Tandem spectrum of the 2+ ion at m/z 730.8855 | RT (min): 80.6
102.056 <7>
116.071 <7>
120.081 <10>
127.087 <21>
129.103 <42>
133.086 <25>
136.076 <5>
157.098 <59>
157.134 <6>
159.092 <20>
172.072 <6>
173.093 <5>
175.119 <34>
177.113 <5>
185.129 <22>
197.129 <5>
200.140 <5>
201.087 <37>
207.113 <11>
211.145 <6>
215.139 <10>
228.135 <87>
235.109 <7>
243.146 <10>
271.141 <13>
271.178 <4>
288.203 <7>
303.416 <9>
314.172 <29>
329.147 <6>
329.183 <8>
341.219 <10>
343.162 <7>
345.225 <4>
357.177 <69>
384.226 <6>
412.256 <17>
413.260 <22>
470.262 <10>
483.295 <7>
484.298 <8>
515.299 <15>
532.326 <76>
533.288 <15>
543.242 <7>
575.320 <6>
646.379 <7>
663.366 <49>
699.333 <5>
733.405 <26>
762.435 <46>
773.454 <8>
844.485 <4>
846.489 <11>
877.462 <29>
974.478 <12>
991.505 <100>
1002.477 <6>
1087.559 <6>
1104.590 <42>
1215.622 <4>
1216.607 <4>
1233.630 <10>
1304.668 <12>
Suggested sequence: [Carbamyl]-LAEINDVMPFLR 90%
Mods: carbamylation on the N-terminus
Elemental formula: C65H105N17O19S
Theoretical neutral mass: 1459.7493 Da
Mass error: +4.9 ppm
Matched intensity: 70%
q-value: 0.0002
Protein match: 2-methylcitrate dehydratase (prpD, A0A0S4KNH1)
Residues: 464-475
Species: Candidatus Nitrospira
Residues the ladder does not order: P9-F10
Assignments: 175.119 is y1, 288.203 is y2, 532.326 is y4, 663.366 is y5, 762.435 is y6, 877.462 is y7, 991.505 is y8, 1104.590 is y9, 1233.630 is y10, 1304.668 is y11, 157.098 is b1, 228.135 is b2, 357.177 is b3, 470.262 is b4, 699.333 is b6, 271.178 is y2-NH3, 515.299 is y4-NH3, 974.478 is y8-NH3, 1087.559 is y9-NH3, 1215.622 is y10-H2O, 1216.607 is y10-NH3, 129.103 is a1, 200.140 is a2, 329.183 is a3, 173.093 is int AE-CO, 201.087 is int AE, 314.172 is int AEI, 329.147 is int NDV, 343.162 is int IND, 102.056 is Imm-E, 120.081 is Imm-F

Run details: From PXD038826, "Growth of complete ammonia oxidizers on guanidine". organism=Candidatus Nitrospira inopinata. Proteins were subjected to digestion with trypsin. Fragmentation: HCD; instrument: Q Exactive HF.